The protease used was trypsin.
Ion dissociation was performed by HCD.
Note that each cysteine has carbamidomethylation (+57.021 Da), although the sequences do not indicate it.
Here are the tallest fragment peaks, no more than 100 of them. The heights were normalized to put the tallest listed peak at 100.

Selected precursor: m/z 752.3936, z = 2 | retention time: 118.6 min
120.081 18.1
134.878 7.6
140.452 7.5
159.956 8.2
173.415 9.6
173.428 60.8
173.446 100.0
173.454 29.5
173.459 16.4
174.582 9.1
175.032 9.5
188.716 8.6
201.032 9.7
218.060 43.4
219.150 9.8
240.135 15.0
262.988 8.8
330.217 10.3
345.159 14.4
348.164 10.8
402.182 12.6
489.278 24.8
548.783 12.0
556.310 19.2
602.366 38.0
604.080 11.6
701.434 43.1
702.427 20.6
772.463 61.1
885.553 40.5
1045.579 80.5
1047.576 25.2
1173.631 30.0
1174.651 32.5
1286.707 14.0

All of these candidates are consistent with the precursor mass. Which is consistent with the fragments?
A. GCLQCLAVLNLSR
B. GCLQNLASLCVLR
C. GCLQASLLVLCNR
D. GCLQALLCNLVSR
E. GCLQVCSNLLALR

A, GCLQCLAVLNLSR.

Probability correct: 0.99
Interpreted peaks: 1045.579: y9, 772.463: y7, 218.060: b2, 701.434: y6, 885.553: y8, 602.366: y5, 1173.631: y10, 489.278: y4, 345.159: CLA internal, 1286.707: y11, 402.182: CLQ internal